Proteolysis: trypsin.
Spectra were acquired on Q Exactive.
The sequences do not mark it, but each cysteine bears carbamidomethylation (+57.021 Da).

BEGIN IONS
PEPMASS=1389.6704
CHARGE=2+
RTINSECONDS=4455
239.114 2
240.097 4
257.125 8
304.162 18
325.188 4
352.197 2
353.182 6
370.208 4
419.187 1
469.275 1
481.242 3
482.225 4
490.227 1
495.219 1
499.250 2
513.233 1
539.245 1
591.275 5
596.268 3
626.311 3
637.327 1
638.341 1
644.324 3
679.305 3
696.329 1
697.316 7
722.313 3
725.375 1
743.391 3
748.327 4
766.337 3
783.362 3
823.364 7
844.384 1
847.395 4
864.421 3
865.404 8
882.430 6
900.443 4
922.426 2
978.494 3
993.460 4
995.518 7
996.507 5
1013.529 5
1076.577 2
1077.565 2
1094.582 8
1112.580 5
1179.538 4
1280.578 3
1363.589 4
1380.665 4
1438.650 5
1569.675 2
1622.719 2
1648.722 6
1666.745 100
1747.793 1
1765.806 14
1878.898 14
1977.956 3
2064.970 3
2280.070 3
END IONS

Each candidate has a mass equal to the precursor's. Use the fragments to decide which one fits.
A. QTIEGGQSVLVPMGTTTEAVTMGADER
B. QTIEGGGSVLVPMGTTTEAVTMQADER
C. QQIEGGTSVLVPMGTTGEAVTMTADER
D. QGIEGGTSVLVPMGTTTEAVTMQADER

C, sequence QQIEGGTSVLVPMGTTGEAVTMTADER.

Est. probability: 99%
Matched peaks: 304.162 = y2 | 419.187 = y3 | 490.227 = y4 | 591.275 = y5 | 722.313 = y6 | 823.364 = y7 | 922.426 = y8 | 993.460 = y9 | 1179.538 = y11 | 1280.578 = y12 | 1438.650 = y14 | 1569.675 = y15 | 1666.745 = y16 | 1765.806 = y17 | 1878.898 = y18 | 1977.956 = y19 | 2064.970 = y20 | 2280.070 = y23 | 257.125 = b2 | 370.208 = b3 | 499.250 = b4 | 900.443 = b9 | 1013.529 = b10 | 1112.580 = b11 | 1648.722 = y16-H2O | 1747.793 = y17-H2O | 239.114 = b2-H2O | 240.097 = b2-NH3 | 352.197 = b3-H2O | 353.182 = b3-NH3 | 481.242 = b4-H2O | 482.225 = b4-NH3 | 539.245 = b5-NH3 | 596.268 = b6-NH3 | 696.329 = b7-H2O | 697.316 = b7-NH3 | 783.362 = b8-H2O | 882.430 = b9-H2O | 995.518 = b10-H2O | 996.507 = b10-NH3 | 1094.582 = b11-H2O | 1380.665 = prec-H2O(2+)